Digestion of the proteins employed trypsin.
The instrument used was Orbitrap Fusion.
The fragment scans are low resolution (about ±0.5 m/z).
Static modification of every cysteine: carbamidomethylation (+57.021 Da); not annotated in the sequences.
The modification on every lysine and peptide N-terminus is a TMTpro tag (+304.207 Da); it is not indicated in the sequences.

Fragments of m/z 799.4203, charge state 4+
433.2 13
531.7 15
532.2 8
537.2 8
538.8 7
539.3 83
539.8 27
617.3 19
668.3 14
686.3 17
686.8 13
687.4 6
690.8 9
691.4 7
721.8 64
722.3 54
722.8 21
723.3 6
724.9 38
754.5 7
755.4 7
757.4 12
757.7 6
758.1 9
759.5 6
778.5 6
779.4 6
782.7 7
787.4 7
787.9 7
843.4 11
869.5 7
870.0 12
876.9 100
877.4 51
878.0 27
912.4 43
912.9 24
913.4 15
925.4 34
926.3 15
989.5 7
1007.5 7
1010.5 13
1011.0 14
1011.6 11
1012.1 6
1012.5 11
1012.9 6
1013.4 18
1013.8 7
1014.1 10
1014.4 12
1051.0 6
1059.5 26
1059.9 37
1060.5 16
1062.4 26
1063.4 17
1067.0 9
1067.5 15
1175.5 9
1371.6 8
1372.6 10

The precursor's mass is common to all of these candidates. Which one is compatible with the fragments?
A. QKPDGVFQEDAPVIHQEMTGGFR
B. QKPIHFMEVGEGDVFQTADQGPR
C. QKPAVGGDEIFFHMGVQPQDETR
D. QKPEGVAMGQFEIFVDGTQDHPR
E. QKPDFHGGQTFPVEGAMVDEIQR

Final answer: A, QKPDGVFQEDAPVIHQEMTGGFR.

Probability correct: 0.99
What each peak is: {"y5": 537.2, "y6": 668.3, "y8": 925.4, "y9": 1062.4, "y9(2+)": 531.7, "y10": 1175.5, "y12": 1371.6, "y12(2+)": 686.3, "y13(2+)": 721.8, "y19(2+)": 1059.9, "b1": 433.2, "b4(2+)": 539.3, "b6(2+)": 617.3, "b7(2+)": 690.8, "b10(2+)": 876.9, "b11(2+)": 912.4, "b13(2+)": 1011.0, "b14(2+)": 1067.5, "y22-18(2+)": 1372.6, "y8 M+1": 926.3, "y9 M+1": 1063.4}